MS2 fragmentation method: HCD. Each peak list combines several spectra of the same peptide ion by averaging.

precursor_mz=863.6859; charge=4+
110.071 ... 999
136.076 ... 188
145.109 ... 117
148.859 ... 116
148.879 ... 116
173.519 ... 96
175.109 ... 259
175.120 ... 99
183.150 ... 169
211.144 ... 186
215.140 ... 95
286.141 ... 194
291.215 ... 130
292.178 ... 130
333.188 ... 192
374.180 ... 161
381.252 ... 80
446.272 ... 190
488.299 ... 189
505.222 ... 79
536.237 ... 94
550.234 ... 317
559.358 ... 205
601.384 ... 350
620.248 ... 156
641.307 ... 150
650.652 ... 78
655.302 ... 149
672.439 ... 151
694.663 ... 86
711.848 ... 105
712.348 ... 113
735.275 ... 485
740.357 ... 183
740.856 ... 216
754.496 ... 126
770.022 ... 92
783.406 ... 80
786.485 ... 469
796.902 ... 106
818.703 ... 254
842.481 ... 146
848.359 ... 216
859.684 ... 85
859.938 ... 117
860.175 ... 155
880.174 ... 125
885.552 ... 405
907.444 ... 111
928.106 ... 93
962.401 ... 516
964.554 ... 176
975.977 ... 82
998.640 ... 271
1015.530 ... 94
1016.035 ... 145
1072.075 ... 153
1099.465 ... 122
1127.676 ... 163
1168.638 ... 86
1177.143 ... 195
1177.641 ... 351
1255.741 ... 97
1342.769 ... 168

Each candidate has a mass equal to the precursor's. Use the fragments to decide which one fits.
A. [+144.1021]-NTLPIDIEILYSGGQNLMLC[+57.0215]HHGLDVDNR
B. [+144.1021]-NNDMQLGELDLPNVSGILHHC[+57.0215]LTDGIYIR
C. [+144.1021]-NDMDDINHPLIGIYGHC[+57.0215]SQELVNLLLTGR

Pick C, [+144.1021]-NDMDDINHPLIGIYGHC[+57.0215]SQELVNLLLTGR. How many b and y ions match? 1 for A, 1 for B and 28 for C.

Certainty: almost certain
Peak assignments: 175.120 (y1); 333.188 (y3); 446.272 (y4); 559.358 (y5); 672.439 (y6); 786.485 (y7); 885.552 (y8); 998.640 (y9); 1127.676 (y10); 1255.741 (y11); 1342.769 (y12); 1015.530 (y18++); 1072.075 (y19++); 1177.143 (y21++); 374.180 (b2); 505.222 (b3); 620.248 (b4); 735.275 (b5); 848.359 (b6); 962.401 (b7); 1099.465 (b8); 550.234 (b8++); 655.302 (b10++); 711.848 (b11++); 740.357 (b12++); 796.902 (b13++); 650.652 (b16+++); 818.703 (b20+++); 1168.638 (y21-NH3++); 183.150 (int(PL-CO)); 211.144 (int(PL)); 215.140 (int(LT)); 381.252 (int(PLIG)); 110.071 (Imm-H); 136.076 (Imm-Y); 145.109 (tag ion); 712.348 (b11++ M+1); 740.856 (b12++ M+1); 1016.035 (y18++ M+1); 1177.641 (y21++ M+1)